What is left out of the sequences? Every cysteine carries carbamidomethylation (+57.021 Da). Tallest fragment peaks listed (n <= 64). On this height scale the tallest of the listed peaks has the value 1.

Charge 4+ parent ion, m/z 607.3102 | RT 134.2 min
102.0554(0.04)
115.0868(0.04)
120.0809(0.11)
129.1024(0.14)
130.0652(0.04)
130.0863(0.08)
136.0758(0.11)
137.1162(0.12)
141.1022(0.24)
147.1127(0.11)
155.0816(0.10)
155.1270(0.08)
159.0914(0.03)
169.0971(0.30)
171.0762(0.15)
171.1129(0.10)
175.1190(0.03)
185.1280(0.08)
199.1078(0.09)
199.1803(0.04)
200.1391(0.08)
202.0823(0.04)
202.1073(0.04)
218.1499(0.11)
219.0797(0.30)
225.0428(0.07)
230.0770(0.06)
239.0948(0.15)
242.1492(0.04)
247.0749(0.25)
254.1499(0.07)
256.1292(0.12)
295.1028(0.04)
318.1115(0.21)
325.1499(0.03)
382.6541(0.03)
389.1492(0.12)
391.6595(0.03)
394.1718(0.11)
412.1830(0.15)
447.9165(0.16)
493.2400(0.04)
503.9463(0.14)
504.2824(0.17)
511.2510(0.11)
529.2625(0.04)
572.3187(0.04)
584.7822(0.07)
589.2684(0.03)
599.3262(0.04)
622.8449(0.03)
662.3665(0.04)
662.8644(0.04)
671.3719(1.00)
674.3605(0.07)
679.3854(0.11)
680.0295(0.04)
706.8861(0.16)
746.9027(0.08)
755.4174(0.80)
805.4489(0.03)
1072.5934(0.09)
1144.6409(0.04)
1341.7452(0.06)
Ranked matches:
1. DMAAPGTSSVPAPTAGNAEKLEIAK, probable, 90%
Mods: none
Theoretical neutral mass: 2425.2159 Da
Matched intensity: 71%
Bonds covered: 11 of 24
Precursor neutral mass: 2425.212 Da
Order not shown by the fragments: D1-M2, P5-V10, G16-I23
Annotated peaks:
ion	m/z
y1	147.1127
y2	218.1499
y10	1072.5934
y11^2	572.3187
y12^2	622.8449
y13	1341.7452
y13^2	671.3719
y13^3	447.9165
y14^2	706.8861
y15^2	755.4174
y15^3	503.9463
y21^3	680.0295
b2	247.0749
b3	318.1115
b4	389.1492
y1-H2O	129.1024
y1-NH3	130.0863
y2-H2O	200.1391
y13-H2O^2	662.3665
y13-NH3^2	662.8644
y15-NH3^2	746.9027
a2	219.0797
internal AP-CO	141.1022
internal PG	155.0816
internal AP	169.0971
internal PT-CO	171.1129
internal IA	185.1280
internal PT	199.1078
internal PGT	256.1292
internal PGTSSV	529.2625
imm. E	102.0554
y15^3 13C	504.2824

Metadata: Sample: Homo sapiens. Sample conditions: material: cells; strain: 143B.TK- and its rho0 derivative (mixed); method: SILAC labelling, Q Exactive; silac mix: rho0 cells versus parental 143B.TK- cells. The peptides come from proteins digested with trypsin. The spectra were recorded with HCD fragmentation.